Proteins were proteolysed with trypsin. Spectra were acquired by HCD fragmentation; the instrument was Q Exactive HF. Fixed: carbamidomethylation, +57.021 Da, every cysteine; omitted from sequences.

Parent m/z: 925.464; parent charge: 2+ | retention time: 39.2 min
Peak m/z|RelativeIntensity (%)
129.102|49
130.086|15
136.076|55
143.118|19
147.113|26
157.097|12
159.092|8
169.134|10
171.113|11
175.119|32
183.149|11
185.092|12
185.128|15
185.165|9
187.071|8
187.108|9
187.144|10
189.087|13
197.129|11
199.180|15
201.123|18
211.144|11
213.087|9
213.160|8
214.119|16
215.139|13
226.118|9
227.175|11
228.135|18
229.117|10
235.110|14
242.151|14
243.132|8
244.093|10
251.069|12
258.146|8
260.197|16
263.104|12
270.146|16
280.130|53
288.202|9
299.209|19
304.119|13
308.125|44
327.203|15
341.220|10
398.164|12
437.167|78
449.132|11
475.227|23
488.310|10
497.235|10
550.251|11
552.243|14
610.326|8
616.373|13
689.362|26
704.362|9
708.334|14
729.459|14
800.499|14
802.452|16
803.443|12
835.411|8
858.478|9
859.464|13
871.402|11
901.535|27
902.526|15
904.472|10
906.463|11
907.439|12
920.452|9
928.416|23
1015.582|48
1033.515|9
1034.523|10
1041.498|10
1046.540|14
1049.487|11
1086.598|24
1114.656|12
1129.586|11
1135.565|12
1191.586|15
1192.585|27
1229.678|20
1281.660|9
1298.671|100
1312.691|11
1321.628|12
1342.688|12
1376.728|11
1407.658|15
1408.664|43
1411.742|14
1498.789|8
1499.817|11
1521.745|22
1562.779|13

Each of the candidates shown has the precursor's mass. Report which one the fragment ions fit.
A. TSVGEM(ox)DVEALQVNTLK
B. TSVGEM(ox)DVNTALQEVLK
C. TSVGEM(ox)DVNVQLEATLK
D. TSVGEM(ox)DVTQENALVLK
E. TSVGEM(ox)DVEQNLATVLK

TSVGEM(ox)DVNTALQEVLK, candidate B.

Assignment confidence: 99%
Fragment matches: y1-H2O = 129.102 | y9 = 1015.582 | y8 = 901.535 | y1 = 147.113 | y11 = 1229.678 | y2 = 260.197 | b3-H2O = 270.146 | y1-NH3 = 130.086 | y6 = 729.459 | y7 = 800.499 | y5 = 616.373 | y14 = 1562.779 | b2 = 189.087 | y10 = 1114.656 | y12 = 1376.728 | y4 = 488.310 | y14-CH4SO = 1498.789